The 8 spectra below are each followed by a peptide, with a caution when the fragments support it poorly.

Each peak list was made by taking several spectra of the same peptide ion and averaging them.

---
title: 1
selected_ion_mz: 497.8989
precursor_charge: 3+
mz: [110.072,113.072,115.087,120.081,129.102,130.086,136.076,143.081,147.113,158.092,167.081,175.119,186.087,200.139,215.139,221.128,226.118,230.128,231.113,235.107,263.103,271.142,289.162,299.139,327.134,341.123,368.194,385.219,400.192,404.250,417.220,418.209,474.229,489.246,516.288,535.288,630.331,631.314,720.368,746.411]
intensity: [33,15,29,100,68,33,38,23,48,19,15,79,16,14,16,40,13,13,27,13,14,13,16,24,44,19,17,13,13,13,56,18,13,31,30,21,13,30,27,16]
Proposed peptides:
* AAN(+0.98)GVFDDANVQNR	80%
* AANGVFDDAN(+0.98)VQNR	10%
The peaks do not settle the modification site.
Source protein: Metal-binding protein ZinT (zinT, P76344)
Marked peaks for the leading candidate:
ion	m/z
a(2)	115.087
F immonium	120.081
b(2)	143.081
y(1)-NH3	158.092
y(1)	175.119
y(2)	289.162
y(3)-NH3	400.192
y(3)	417.220
y(4)	516.288
y(5)	630.331

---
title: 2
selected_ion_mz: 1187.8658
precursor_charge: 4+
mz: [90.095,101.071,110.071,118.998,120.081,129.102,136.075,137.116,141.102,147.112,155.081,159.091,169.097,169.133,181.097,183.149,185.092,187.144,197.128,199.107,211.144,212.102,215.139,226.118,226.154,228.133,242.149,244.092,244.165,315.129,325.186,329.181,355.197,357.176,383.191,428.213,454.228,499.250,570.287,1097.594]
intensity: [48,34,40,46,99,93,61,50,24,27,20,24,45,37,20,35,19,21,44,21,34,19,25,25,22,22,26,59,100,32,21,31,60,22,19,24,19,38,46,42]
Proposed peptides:
* AGDIAAAIGLKDVTTGDTLC(+57.02)DPDAPIILERMEFPEPVISIAVEPK	60%
Marked peaks:
ion	m/z
a(2)	101.071
F immonium	120.081
y(1)-H2O	129.102
y(1)	147.112
y(2)-H2O	226.154
AIG internal	242.149
b(3)	244.092
y(2)	244.165
a(4)	329.181
y(3)-H2O	355.197
b(4)	357.176
b(5)	428.213
b(6)	499.250
b(7)	570.287

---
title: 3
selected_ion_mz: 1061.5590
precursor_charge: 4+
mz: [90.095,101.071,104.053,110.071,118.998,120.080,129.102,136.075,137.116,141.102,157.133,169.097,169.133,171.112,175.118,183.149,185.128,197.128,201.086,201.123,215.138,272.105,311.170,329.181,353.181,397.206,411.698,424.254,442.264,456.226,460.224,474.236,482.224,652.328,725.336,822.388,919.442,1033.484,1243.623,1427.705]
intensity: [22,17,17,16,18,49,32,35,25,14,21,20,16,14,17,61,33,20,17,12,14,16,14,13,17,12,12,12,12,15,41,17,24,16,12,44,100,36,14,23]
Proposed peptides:
* ALMSAVPIPDPDLEKNKTIQLLEGELPSPINPPSGC(+57.02)VFR	60%
Marked peaks:
ion	m/z
Q immonium	101.071
M immonium	104.053
F immonium	120.080
a(2)	157.133
VP-CO internal	169.133
AV internal	171.112
y(1)	175.118
b(2)	185.128
VP internal	197.128
TI internal	215.138
GELP internal	397.206
y(7)++	411.698
b(5)-H2O	456.226
y(8)++	460.224
b(5)	474.236
y(6)	725.336
y(7)	822.388
y(8)	919.442
y(9)	1033.484
y(11)	1243.623
y(13)	1427.705

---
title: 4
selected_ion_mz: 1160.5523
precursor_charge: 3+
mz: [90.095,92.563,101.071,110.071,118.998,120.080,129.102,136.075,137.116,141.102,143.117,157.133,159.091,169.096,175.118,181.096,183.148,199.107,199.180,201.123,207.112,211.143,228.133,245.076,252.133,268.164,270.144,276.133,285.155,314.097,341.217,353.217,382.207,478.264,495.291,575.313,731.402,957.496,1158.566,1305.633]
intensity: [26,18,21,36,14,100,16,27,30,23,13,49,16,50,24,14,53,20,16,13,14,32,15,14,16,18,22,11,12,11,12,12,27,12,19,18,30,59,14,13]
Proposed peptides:
* ALAPLGN(+0.98)LIAFDVHSTDYCGDFSNPEGVAETVR	60%
Marked peaks:
ion	m/z
H immonium	110.071
F immonium	120.080
Y immonium	136.075
a(2)	157.133
y(1)	175.118
GVA internal	228.133
PLG internal	268.164
b(4)	353.217
y(5)	575.313
y(7)	731.402
y(9)	957.496
y(11)	1158.566
y(12)	1305.633

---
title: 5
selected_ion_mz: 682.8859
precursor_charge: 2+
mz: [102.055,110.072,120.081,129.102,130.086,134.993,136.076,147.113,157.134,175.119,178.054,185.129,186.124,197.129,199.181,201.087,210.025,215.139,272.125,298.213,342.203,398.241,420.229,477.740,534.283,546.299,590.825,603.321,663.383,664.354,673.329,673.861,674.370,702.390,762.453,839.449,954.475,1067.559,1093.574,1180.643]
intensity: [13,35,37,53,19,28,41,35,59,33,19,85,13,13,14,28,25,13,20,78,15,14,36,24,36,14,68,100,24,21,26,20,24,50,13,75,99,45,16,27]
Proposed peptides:
* AILIDHVGLNGSR	99%
Molecular formula: C59H101N19O18; Calculated mass: 1363.7572 Da; Order not shown by the fragments: A1-I2, L9-S12
Marked peaks:
ion	m/z
H immonium	110.072
a(2)	157.134
y(1)	175.119
b(2)	185.129
b(3)	298.213
LID internal	342.203
y(8)++	420.229
y(9)++	477.740
y(10)++	534.283
y(5)	546.299
y(11)++	590.825
y(6)	603.321
b(6)	663.383
p-NH3++	674.370
y(7)	702.390
b(7)	762.453
y(8)	839.449
y(9)	954.475
y(10)	1067.559
y(11)	1180.643

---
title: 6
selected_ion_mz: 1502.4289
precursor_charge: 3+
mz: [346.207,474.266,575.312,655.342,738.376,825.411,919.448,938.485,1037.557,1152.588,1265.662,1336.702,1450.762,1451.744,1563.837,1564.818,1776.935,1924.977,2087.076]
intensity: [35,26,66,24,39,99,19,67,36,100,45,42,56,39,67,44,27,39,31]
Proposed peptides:
* AAGIQDVTYQTDQQTLILN(+0.98)TATAYFNVLNAIDVLSYTQAQK	75%
* AAGIQDVTYQTDQQTLILNTATAYFNVLN(+0.98)AIDVLSYTQAQK	5%
* AAGIQDVTYQTDQQTLILNTATAYFN(+0.98)VLNAIDVLSYTQAQK	5%
The peaks do not settle the modification site.
Source protein: Outer membrane protein TolC (tolC, P02930)
Marked peaks for the leading candidate:
ion	m/z
y(3)	346.207
y(4)	474.266
y(5)	575.312
b(7)	655.342
y(6)	738.376
y(7)	825.411
b(9)	919.448
y(8)	938.485
y(9)	1037.557
y(10)	1152.588
y(11)	1265.662
y(12)	1336.702
y(13)	1450.762
y(13) iso1	1451.744
y(14)	1563.837
y(14) iso1	1564.818
y(16)	1776.935
y(18)	2087.076

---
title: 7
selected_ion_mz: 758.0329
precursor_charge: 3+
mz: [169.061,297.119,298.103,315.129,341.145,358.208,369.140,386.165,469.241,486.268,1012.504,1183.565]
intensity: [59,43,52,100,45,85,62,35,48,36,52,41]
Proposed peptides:
* ANEAYLQGQLGN(+0.98)PKGEDQPNK	80%
Marked peaks:
ion	m/z
b(2)-NH3	169.061
b(3)-H2O	297.119
b(3)-NH3	298.103
b(3)	315.129
DQP internal	341.145
y(3)	358.208
b(4)-NH3	369.140
b(4)	386.165
y(4)-NH3	469.241
y(4)	486.268
y(9)	1012.504

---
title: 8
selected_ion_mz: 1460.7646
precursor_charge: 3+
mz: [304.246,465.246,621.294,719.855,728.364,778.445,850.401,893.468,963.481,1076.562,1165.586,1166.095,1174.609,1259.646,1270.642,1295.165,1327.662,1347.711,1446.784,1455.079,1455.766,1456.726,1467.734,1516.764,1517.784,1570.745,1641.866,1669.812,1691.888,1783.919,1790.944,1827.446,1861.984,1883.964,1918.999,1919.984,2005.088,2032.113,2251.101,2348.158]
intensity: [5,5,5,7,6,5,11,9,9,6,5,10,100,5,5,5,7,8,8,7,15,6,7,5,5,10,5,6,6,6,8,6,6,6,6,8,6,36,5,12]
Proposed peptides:
* ALDEGQISAIVHLVSSAVAGLPPGN(+0.98)VTLVDQGGHLLTQSNTSGR	90%
Molecular formula: C188H311N55O65; Calculated mass: 4379.2721 Da; Source protein: Flagellar M-ring protein (fliF, P25798); Order not shown by the fragments: A1-I7, A9-L13, S15-A17, P22-V26, T27-L28, G33-H34, T37-Q38, S39-R44
Marked peaks:
ion	m/z
y(6)	621.294
y(14)-NH3++	719.855
y(14)++	728.364
y(8)	850.401
y(9)	963.481
y(10)	1076.562
y(23)-H2O++	1166.095
y(12)	1270.642
y(13)	1327.662
b(13)	1347.711
b(14)	1446.784
p-NH3+++	1455.079
y(30)++	1467.734
b(15)-NH3	1516.764
b(15)-NH3 iso1	1517.784
y(15)	1570.745
y(16)	1669.812
b(17)	1691.888
y(36)++	1783.919
b(18)	1790.944
y(37)++	1827.446
b(19)	1861.984
y(18)	1883.964
b(20)	1918.999
b(20) iso1	1919.984
b(21)	2032.113

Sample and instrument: The analysed material came from Escherichia coli. Peptide fragmentation: HCD.